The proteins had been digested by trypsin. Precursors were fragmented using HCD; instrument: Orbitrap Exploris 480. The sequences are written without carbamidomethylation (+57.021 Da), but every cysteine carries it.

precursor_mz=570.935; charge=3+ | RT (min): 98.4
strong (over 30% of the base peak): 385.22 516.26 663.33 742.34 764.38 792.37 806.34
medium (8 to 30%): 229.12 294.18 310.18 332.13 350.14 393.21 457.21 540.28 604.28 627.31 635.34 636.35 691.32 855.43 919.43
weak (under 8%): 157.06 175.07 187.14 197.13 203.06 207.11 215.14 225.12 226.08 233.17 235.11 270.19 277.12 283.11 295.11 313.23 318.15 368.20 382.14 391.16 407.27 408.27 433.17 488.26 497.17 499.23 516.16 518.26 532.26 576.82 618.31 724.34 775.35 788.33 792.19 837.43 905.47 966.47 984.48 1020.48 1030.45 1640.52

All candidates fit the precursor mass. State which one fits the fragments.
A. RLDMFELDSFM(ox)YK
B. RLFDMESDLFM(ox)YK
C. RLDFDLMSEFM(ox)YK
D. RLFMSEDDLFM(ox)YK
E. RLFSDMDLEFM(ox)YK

Choice A, RLDMFELDSFM(ox)YK. Matched b and y ions by option: 12 for A, 7 for B, 5 for C, 6 for D and 4 for E.

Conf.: high
Explained peaks:
m/z 792.37: b6
m/z 516.26: b4
m/z 663.33: b5
m/z 385.22: b3
m/z 806.34: y6
m/z 764.38: a6
m/z 742.34: y6-CH4SO
m/z 635.34: a5
m/z 691.32: y5
m/z 310.18: y2
m/z 627.31: y5-CH4SO
m/z 457.21: y3
m/z 604.28: y4
m/z 855.43: y7-CH4SO
m/z 393.21: y3-CH4SO
m/z 332.13: int(DSF-H2O)
m/z 919.43: y7
m/z 229.12: int(LD)
m/z 350.14: int(DSF)
m/z 540.28: y4-CH4SO
m/z 277.12: int(FE)
m/z 788.33: y6-H2O
m/z 497.17: int(DSFM(ox))
m/z 488.26: a4
m/z 1020.48: b8
m/z 775.35: b6-NH3
m/z 499.23: b4-NH3
m/z 382.14: int(SFM(ox))
m/z 1030.45: y8-H2O
m/z 295.11: int(FM(ox))
m/z 235.11: int(SF)
m/z 207.11: int(SF-CO)
m/z 368.20: b3-NH3
m/z 270.19: b2